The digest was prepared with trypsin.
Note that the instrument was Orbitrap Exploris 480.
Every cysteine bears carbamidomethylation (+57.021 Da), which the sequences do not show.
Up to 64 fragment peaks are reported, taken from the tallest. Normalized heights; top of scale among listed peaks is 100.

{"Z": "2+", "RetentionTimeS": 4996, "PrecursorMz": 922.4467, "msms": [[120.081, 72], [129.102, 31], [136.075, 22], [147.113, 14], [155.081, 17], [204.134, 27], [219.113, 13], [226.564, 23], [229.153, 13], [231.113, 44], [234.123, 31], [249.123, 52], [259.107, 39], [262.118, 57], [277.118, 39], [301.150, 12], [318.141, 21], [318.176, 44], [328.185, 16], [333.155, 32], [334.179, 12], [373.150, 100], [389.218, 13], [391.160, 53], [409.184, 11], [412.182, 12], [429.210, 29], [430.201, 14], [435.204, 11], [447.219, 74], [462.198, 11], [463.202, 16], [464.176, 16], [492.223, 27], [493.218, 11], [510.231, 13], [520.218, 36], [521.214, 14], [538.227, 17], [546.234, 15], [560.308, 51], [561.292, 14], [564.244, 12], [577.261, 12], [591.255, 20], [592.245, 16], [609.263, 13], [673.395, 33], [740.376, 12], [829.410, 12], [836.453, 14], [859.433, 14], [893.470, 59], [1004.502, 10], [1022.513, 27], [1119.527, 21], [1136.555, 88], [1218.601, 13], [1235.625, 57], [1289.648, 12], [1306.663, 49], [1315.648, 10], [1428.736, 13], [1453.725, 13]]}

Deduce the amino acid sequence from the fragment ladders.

The precursor at m/z 922.4467, charge 2+, has a neutral mass of 1842.879 Da.

y series, C-terminal end first, starting from the mass of water plus a proton (19.018):
y1 147.113: +128.095 = K
y2 204.134: +57.021 = G
y3 318.176: +114.042 = N
y4 447.219: +129.043 = E
y5 560.308: +113.089 = L/I
y7 836.453: +276.145 = a gap consistent with L/I + Y
y8 893.470: +57.017 = G
y9 1022.513: +129.043 = E
y10 1136.555: +114.042 = N
y11 1235.625: +99.070 = V
y12 1306.663: +71.038 = A
y13 1453.725: +147.062 = F
Delta (MH+ - last y): 390.16 = an open gap

From a start of one proton (1.007), the b ions read from the N-terminal end:
b2 277.118: +276.111 = a gap consistent with E + F
b3 391.160: +114.042 = N
b4 538.227: +147.067 = F
b5 609.263: +71.036 = A

These singly charged ions give only part of the sequence: <gap 276.111>NFAVNEG<gap 276.145>LENGK. Read L as L or I.

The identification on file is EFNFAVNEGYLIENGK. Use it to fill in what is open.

276.111 = EF (calculated 276.111)
276.145 = YL (calculated 276.147)
Its calculated mass is 1842.879 Da, and the precursor gives 1842.879.

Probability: 99%
Marked peaks:
mz,ion
120.081,Imm-F
129.102,y1-18
136.075,Imm-Y
147.113,y1
204.134,y2
219.113,int FA
234.123,int FN-28
249.123,a2
259.107,b2-18
262.118,int FN
277.118,b2
301.150,y3-17
318.176,y3
333.155,int NFA
373.150,b3-18
391.160,b3
409.184,int FNF
429.210,y4-18
447.219,y4
464.176,int NEGY
510.231,a4
520.218,b4-18
538.227,b4
560.308,y5
591.255,b5-18
609.263,b5
836.453,y7
893.470,y8
1004.502,y9-18
1022.513,y9
1119.527,y10-17
1136.555,y10
1218.601,y11-17
1235.625,y11
1306.663,y12
1453.725,y13